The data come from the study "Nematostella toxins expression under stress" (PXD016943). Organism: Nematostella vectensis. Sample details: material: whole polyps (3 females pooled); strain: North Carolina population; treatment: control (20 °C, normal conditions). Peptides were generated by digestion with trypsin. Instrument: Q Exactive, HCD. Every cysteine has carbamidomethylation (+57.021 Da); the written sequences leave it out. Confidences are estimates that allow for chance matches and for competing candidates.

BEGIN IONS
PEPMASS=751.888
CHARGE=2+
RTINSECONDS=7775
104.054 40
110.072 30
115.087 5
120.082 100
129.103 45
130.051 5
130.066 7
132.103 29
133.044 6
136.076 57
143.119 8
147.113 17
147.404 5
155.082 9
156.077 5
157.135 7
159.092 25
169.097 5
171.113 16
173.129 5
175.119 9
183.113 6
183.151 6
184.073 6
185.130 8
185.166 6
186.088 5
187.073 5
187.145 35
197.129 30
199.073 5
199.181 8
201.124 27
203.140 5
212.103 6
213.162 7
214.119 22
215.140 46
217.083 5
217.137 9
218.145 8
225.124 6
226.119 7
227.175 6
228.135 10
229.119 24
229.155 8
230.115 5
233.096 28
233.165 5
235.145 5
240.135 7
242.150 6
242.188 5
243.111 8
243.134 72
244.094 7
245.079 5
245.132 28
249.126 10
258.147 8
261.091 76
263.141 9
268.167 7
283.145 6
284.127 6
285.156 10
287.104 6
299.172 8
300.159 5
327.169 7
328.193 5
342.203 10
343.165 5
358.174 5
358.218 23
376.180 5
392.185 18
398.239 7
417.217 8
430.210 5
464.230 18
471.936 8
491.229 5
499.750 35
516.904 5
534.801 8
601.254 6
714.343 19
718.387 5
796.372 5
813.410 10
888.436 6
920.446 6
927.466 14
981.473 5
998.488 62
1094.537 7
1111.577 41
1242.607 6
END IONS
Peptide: KNENDIVNAIMEL (99%)
Modifications: none
Chemical formula: C63H107N17O23S
Explained intensity: 28%
Protein match: NAC-A/B domain-containing protein (NEMVEDRAFT_v1g240229, A7RRQ8)
Location: 189-201
Taxon: Nematostella vectensis
Precursor neutral mass: 1501.761 Da
Peptide ends: one end was not made by the enzyme
Assigned peaks: {"Imm-M": 104.054, "y(1)": 132.103, "b(2)-NH3": 226.119, "y(2)-H2O": 243.134, "VNA internal": 285.156, "NAI internal": 299.172, "NDI internal": 343.165, "y(3)": 392.185, "IVNA internal": 398.239, "NAIM internal": 430.210, "b(8)++": 464.230, "b(9)++": 499.750, "b(5)": 601.254, "b(6)": 714.343, "b(7)": 813.410, "b(9)-NH3": 981.473, "b(9)": 998.488, "b(10)-NH3": 1094.537, "b(10)": 1111.577, "b(11)": 1242.607}